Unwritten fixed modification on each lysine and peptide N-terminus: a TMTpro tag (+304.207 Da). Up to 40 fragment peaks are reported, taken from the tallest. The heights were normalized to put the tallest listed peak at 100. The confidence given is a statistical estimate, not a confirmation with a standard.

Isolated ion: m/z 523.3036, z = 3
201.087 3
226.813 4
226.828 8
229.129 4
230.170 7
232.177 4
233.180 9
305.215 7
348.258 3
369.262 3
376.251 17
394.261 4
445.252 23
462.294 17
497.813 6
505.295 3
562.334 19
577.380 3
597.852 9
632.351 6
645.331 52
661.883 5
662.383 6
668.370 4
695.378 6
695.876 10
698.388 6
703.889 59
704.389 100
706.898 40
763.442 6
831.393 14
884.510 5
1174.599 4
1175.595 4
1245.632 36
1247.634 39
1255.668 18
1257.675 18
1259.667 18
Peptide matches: {"KADAEAQAR": "high, 95%"}
PTMs: only the fixed ones
Precursor mass error: -5.4 ppm
Explained intensity: 27%
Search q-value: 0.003
Organism: Bdellovibrio bacteriovorus
Measured neutral mass: 1566.889 Da
Residues the ladder does not order: A2-D3, A8-R9
Fragment assignments: y4 = 445.252, y6 = 645.331, y8 = 831.393, b1++ = 369.262, b3++ = 462.294, b4++ = 497.813, b5++ = 562.334, b6++ = 597.852, b7++ = 661.883, y2-NH3 = 229.129, cleaved tag = 305.215, b7++ M+1 = 662.383

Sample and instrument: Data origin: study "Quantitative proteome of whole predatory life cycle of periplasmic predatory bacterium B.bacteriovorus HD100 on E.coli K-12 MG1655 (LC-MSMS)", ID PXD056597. The origin of the sample is Bdellovibrio bacteriovorus HD100. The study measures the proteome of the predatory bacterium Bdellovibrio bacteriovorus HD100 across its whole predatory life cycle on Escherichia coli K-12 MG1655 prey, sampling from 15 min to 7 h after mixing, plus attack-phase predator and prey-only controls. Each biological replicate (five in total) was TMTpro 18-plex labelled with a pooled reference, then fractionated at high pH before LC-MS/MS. The sample: strain: HD100 and K-12 MG1655; material: cell pellet; genotype: wild type; medium: Ca/HEPES buffer. Proteins were cut into peptides with trypsin. Instrument of acquisition: Orbitrap Fusion Lumos.